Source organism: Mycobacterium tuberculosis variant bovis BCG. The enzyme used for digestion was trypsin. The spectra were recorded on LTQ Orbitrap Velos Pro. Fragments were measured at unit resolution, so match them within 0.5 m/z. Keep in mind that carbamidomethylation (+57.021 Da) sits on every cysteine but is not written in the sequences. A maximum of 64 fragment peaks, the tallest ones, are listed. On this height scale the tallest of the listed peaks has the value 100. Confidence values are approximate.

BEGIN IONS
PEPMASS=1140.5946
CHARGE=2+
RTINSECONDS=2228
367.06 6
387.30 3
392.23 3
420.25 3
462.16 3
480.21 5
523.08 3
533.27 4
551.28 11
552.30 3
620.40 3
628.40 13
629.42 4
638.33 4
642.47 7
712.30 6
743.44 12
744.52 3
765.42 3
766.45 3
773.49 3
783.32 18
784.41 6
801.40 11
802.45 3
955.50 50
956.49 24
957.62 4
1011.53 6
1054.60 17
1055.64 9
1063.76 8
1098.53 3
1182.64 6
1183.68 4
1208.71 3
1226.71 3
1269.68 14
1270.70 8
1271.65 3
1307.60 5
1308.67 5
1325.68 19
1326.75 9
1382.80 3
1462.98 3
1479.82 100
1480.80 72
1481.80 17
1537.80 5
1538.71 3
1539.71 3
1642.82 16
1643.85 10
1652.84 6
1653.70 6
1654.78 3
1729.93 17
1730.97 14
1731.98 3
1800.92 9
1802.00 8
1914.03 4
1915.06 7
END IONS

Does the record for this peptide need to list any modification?
No modifications to list.

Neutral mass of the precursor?
The value is 2279.175 Da, the product of (m/z − 1.00728) and 2.

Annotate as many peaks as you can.
387.30 is y3; 628.40 is y6; 743.44 is y7; 955.50 is y9; 1054.60 is y10; 1182.64 is y11; 1269.68 is y12; 1382.80 is y13; 1479.82 is y14; 1642.82 is y15; 1729.93 is y16; 1800.92 is y17; 1914.03 is y18; 1063.76 is y20^2+; 367.06 is b4; 480.21 is b5; 551.28 is b6; 638.33 is b7; 801.40 is b8; 1011.53 is b10; 1098.53 is b11; 1226.71 is b12; 1325.68 is b13; 1537.80 is b15; 1652.84 is b16; 462.16 is b5-H2O; 533.27 is b6-H2O; 620.40 is b7-H2O; 783.32 is b8-H2O; 1208.71 is b12-H2O; 1307.60 is b13-H2O; 773.49 is a8; 552.30 is b6 isotope; 629.42 is y6 isotope; 744.52 is y7 isotope; 784.41 is b8-H2O isotope; 802.45 is b8 isotope; 956.49 is y9 isotope; 1055.64 is y10 isotope; 1183.68 is y11 isotope; 1270.70 is y12 isotope; 1326.75 is b13 isotope; 1480.80 is y14 isotope; 1538.71 is b15 isotope; 1643.85 is y15 isotope; 1653.70 is b16 isotope; 1730.97 is y16 isotope; 1802.00 is y17 isotope

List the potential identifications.
PGPDLASYPLSQVPDDAAVLVR 99%

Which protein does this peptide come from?
Putative isocitrate lyase subunit A (aceAa, O07718), residues 120 to 141.

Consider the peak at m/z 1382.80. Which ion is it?
m/z 1382.80 is identified as y13, representing the last 13 residues (LSQVPDDAAVLVR), charge 1+.

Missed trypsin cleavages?
The peptide contains none.